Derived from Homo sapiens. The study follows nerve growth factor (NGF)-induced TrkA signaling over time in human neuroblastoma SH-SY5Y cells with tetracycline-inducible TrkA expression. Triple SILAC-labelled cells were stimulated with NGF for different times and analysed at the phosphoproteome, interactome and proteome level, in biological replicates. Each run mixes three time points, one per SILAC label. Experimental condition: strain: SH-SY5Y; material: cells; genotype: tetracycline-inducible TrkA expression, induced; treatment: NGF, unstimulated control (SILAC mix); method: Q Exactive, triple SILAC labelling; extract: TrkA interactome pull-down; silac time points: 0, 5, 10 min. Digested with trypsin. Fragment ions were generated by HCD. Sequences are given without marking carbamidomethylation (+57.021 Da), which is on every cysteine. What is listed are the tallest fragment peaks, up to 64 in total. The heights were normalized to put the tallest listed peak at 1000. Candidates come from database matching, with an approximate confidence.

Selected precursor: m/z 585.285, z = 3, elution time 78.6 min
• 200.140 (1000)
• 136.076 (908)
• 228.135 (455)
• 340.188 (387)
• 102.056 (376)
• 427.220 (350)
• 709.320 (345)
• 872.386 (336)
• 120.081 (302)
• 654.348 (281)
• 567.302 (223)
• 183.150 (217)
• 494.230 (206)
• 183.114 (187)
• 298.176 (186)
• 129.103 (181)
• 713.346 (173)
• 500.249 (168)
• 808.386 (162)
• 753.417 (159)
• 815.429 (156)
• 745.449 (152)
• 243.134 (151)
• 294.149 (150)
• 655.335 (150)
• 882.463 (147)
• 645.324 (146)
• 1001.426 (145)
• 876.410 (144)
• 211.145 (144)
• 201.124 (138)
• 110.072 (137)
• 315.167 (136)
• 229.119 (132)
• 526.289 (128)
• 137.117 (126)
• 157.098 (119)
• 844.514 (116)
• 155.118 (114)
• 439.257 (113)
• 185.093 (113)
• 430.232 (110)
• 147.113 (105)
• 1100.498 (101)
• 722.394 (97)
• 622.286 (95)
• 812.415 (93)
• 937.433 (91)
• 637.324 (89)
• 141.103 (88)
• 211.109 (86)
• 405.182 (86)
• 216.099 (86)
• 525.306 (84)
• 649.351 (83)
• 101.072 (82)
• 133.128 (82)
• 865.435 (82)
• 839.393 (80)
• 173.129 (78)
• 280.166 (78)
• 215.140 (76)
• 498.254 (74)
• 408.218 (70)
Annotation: 147.113 = y1 | 294.149 = y2 | 494.230 = y4 | 622.286 = y5 | 709.320 = y6 | 872.386 = y7 | 1001.426 = y8 | 1100.498 = y9 | 228.135 = b2 | 315.167 = b3 | 525.306 = b5 | 654.348 = b6 | 753.417 = b7 | 882.463 = b8 | 129.103 = y1-H2O | 405.182 = y3-H2O | 430.232 = y4-CH4SO | 645.324 = y6-CH4SO | 808.386 = y7-CH4SO | 937.433 = y8-CH4SO | 211.109 = b2-NH3 | 637.324 = b6-NH3 | 865.435 = b8-NH3 | 200.140 = a2 | 157.098 = int SP-CO | 173.129 = int IS-CO | 183.114 = int IS-H2O | 183.150 = int PI-CO | 185.093 = int SP | 201.124 = int IS | 211.145 = int PI | 215.140 = int IE-CO | 216.099 = int SQ | 229.119 = int EV | 243.134 = int IE | 280.166 = int ISP-H2O | 298.176 = int ISP | 340.188 = int PIE | 427.220 = int SPIE | 439.257 = int PIEV | 101.072 = immonium Q | 102.056 = immonium E | 136.076 = immonium Y
Top candidate: NISPIEVEYSQAEM(+15.99)K
Certainty: 0.99
Not ruled out: none
PTMs: oxidation on M14 | Elemental formula: C75H120N18O28S | From protein: Retrotransposon-like protein 1 (RTL1, A6NKG5)